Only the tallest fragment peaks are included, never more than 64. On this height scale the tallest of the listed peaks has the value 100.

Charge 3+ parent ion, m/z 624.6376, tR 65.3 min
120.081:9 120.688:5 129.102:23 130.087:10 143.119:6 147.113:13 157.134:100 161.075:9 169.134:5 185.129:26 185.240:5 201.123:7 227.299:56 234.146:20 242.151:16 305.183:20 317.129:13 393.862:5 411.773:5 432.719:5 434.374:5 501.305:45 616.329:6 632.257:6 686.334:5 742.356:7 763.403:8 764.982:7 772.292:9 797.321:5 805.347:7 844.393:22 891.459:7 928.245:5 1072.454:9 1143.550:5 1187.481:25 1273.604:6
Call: AIGMQVEDHQFDPVASK (confident, 99%)
Intensity explained: 64% | Backbone bonds with an ion: 12 of 16 | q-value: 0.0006 | Stretches of unproven order: A1-I2, M4-Q5, V6-E7, P13-V14
Peak labels: y1+ (147.11), y2+ (234.15), y3+ (305.18), y5+ (501.31), y6+ (616.33), y7+ (763.40), y8+ (891.46), y10+ (1143.55), y12++ (686.33), b2+ (185.13), b3+ (242.15), b8+ (844.39), y1-H2O+ (129.10), y1-NH3+ (130.09), a2+ (157.13), int(GMQ) (317.13), imm F (120.08)

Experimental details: Source organism: Arabidopsis thaliana. Sample details: strain: Col-0; material: seedlings, 7-day-old; extract: streptavidin pull-down of biotinylated proteins, on-bead trypsin digest. Protease used: trypsin. Instrument used: Orbitrap Exploris 480. Fragmentation used: HCD.